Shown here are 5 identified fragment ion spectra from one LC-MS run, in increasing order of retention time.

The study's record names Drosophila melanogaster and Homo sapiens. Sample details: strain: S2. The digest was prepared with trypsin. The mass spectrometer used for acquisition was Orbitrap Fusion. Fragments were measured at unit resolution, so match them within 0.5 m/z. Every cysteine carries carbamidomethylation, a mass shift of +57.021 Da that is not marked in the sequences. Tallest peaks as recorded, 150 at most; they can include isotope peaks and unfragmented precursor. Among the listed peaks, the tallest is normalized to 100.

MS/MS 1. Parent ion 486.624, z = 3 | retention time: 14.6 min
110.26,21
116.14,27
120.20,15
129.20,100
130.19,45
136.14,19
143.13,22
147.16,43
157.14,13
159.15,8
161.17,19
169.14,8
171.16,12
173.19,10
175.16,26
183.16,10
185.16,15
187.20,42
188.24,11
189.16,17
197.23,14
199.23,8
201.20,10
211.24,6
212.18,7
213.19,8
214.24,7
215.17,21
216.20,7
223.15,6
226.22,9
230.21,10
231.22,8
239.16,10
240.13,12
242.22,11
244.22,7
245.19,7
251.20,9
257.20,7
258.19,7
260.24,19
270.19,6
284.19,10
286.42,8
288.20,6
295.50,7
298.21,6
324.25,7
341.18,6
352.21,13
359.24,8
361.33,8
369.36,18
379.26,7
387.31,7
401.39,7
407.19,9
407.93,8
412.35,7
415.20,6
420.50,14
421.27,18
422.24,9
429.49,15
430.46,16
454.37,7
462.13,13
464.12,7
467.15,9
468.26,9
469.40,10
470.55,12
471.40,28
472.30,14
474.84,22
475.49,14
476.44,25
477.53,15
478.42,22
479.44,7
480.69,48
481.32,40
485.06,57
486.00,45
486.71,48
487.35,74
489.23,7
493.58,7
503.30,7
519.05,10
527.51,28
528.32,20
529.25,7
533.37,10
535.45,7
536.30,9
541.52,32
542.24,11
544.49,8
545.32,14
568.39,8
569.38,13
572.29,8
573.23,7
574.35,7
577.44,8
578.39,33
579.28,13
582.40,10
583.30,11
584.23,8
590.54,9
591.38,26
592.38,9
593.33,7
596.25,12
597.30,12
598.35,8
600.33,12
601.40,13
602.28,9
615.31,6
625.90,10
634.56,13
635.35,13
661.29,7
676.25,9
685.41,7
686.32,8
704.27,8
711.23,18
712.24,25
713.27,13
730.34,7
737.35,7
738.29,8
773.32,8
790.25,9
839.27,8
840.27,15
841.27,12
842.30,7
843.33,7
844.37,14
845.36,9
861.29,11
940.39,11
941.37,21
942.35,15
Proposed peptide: QQLHTLHQIVLK
ID confidence: 99%
PTMs: none; Molecular formula: C66H112N20O17; Bonds covered: 7 of 11; Protein's organism: Drosophila melanogaster
Annotation:
110.26  H immonium
129.20  y1-H2O or b2^2
147.16  y1
239.16  b2-H2O
257.20  b2
260.24  y2
352.21  b3-H2O or b6-H2O^2
359.24  y3
369.36  y6^2
454.37  y4-H2O
476.44  y8^2
480.69  precursor-H2O^3
489.23  b4-H2O
541.52  b9-H2O^2
600.33  y5
601.40  y10^2
737.35  y6

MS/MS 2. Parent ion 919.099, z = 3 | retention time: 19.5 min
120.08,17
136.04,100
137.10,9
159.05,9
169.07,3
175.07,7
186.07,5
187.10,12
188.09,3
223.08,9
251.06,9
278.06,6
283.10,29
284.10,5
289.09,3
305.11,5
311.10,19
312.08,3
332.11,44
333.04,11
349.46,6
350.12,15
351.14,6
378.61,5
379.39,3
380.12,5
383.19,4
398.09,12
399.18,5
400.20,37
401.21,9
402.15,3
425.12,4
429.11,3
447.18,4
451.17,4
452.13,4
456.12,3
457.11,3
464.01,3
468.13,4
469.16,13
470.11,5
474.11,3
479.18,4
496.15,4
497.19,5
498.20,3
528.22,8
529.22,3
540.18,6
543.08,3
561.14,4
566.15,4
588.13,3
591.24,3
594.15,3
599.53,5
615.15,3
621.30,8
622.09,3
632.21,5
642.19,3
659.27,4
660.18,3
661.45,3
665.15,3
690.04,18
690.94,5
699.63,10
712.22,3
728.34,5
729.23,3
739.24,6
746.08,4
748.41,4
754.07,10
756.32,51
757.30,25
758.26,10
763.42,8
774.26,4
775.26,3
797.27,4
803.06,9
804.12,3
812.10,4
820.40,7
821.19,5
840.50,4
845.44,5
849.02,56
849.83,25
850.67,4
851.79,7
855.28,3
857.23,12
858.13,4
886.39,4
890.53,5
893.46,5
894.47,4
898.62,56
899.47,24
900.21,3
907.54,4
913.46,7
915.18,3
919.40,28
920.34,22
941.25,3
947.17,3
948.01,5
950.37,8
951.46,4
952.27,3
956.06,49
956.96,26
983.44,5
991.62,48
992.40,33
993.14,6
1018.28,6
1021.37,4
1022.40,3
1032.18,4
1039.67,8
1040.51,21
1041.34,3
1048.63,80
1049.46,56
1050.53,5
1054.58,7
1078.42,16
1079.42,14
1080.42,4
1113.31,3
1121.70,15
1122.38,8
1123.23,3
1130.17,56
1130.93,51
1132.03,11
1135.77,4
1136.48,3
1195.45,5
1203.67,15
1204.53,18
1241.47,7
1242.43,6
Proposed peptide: VSYFYNADVGNFHYGAGHPMKPQR
ID confidence: 99%
PTMs: none; Molecular formula: C126H175N35O34S; Bonds covered: 18 of 23; Protein's organism: Drosophila melanogaster
Annotation:
120.08  F immonium
136.04  Y immonium
159.05  a2
175.07  y1
187.10  b2
332.11  b3-H2O
350.12  b3
400.20  y3
401.21  y3 M+1
469.16  a4
497.19  b4
528.22  y4
529.22  y4 M+1
659.27  y5
690.04  y12^2
699.63  y19^3 or b19^3
754.07  y20^3
756.32  y6
757.30  y6 M+1
763.42  y13^2
774.26  b6
803.06  y21^3
845.44  b7
849.02  y15^2
857.23  y22^3
893.46  y7
894.47  y7 M+1
898.62  y16^2
950.37  y8
951.46  y8 M+1
956.06  y17^2
991.62  y18^2
1048.63  y19^2
1078.42  y10
1079.42  y10 M+1
1130.17  y20^2
1203.67  y21^2

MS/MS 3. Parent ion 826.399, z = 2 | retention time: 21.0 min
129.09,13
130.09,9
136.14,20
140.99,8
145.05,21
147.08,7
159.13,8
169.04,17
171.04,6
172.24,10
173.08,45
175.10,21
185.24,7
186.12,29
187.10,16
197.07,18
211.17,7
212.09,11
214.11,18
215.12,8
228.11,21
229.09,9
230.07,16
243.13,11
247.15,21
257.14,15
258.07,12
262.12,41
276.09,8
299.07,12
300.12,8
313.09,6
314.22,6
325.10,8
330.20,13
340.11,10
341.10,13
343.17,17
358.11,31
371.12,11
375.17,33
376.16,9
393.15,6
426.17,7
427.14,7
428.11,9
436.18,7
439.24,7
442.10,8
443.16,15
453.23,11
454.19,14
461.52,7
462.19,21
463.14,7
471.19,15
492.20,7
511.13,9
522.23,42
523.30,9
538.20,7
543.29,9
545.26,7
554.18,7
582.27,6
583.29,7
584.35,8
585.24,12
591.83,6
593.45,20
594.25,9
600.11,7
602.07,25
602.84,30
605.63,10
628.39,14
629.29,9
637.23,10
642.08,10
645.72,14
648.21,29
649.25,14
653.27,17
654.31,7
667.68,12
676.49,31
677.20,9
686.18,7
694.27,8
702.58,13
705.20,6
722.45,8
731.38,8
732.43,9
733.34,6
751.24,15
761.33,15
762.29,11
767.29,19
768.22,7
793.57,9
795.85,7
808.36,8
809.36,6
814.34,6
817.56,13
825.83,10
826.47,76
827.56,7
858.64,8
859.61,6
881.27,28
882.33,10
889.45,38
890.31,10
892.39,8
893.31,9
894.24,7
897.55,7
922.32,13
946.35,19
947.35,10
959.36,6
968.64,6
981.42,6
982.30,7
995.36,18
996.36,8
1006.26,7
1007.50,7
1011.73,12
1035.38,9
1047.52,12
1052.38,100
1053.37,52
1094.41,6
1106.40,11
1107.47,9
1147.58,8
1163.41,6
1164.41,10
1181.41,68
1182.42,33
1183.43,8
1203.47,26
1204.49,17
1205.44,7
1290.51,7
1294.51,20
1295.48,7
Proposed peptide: TAGQLEGNNNMFLSR
ID confidence: 99%
PTMs: none; Molecular formula: C68H110N22O24S; Bonds covered: 13 of 14; Protein's organism: Drosophila melanogaster
Annotation:
145.05  a2
173.08  b2
175.10  y1
212.09  b3-H2O
230.07  b3
262.12  y2
330.20  a4
340.11  b4-H2O
341.10  b4-NH3
358.11  b4
375.17  y3
376.16  y3 M+1
443.16  a5
453.23  b5-H2O
454.19  b5-NH3
471.19  b5
522.23  y4
523.30  y4 M+1
582.27  b6-H2O
583.29  b6-NH3
600.11  b6
653.27  y5
654.31  y5 M+1
767.29  y6
768.22  y6 M+1
817.56  precursor-H2O^2
881.27  y7
882.33  y7 M+1
981.42  b10-H2O
982.30  b10-NH3
995.36  y8
996.36  y8 M+1
1035.38  y9-NH3
1052.38  y9
1053.37  y9 M+1
1163.41  y10-H2O
1164.41  y10-NH3
1181.41  y10
1182.42  y10 M+1
1294.51  y11
1295.48  y11 M+1

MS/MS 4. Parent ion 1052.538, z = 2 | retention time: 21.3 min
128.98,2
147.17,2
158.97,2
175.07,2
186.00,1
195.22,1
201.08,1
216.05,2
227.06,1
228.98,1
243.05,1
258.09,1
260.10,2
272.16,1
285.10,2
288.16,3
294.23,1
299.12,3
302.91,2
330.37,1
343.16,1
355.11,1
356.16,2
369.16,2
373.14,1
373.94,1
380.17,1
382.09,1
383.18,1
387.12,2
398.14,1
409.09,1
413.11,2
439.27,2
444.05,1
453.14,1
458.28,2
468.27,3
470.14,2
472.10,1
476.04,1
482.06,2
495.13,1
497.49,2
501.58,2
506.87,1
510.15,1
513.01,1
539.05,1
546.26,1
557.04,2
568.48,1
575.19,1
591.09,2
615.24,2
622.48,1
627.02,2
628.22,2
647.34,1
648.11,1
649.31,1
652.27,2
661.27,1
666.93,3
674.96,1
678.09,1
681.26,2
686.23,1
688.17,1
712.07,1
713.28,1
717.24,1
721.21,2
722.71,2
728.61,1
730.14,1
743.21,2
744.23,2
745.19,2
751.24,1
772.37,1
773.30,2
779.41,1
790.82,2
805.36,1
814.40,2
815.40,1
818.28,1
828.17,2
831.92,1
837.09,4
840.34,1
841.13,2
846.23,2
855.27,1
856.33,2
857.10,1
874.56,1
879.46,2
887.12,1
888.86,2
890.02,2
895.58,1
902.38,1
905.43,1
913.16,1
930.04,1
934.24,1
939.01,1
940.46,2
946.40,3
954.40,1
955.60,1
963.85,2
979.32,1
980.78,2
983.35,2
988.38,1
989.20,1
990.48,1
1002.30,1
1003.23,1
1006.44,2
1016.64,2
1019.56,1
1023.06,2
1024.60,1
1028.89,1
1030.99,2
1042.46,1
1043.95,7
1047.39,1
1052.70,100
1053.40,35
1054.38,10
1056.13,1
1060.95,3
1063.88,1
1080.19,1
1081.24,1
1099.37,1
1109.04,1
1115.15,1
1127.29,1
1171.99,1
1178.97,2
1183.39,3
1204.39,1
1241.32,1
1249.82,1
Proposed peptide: NAIVVFEGAPETSSREEIR
ID confidence: 90%
PTMs: none; Molecular formula: C90H146N26O32; Bonds covered: 7 of 18; Protein's organism: Drosophila melanogaster
Annotation:
175.07  y1
186.00  b2
288.16  y2
299.12  b3
380.17  b4-H2O
398.14  b4
546.26  y4
773.30  b7

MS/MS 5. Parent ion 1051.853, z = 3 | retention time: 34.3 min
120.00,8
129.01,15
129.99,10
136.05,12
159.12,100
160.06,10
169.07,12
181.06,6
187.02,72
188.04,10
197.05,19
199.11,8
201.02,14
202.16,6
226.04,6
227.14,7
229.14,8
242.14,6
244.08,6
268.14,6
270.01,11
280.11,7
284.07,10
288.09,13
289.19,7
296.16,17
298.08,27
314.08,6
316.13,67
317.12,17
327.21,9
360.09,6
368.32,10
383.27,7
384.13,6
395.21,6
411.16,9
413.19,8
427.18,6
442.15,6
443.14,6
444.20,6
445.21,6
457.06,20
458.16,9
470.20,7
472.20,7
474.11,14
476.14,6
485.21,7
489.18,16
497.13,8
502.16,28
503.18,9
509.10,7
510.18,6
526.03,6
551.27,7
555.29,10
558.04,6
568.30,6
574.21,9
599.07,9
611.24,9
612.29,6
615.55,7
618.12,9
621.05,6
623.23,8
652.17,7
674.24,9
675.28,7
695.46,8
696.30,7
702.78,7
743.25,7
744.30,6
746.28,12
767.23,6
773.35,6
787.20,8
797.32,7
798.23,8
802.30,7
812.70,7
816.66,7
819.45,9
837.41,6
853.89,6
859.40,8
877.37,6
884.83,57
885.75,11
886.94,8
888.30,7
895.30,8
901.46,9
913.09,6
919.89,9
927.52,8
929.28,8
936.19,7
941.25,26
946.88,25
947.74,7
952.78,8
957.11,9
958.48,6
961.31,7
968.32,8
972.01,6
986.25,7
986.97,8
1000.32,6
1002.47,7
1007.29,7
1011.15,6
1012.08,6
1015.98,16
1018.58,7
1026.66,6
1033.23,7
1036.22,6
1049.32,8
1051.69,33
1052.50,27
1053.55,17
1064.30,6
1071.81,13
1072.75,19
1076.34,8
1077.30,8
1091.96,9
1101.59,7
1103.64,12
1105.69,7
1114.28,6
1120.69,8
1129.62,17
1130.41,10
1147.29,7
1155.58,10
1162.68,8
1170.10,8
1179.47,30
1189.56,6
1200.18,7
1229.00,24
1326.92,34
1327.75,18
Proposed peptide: SVEWPVVVDLFFYRDPEEAEKEEAAAK
ID confidence: 99%
PTMs: none; Molecular formula: C145H213N33O46; Bonds covered: 10 of 26
Annotation:
120.00  F immonium
129.01  y1-H2O
136.05  Y immonium
159.12  W immonium
169.07  b2-H2O
187.02  b2
201.02  y2-NH3
288.09  a3
298.08  b3-H2O
316.13  b3
360.09  y4
489.18  y5
502.16  b4
503.18  b4 M+1
618.12  y6
746.28  y7
797.32  b7
884.83  y23^3
1129.62  y19^2
1179.47  y20^2
1229.00  y21^2
1326.92  y23^2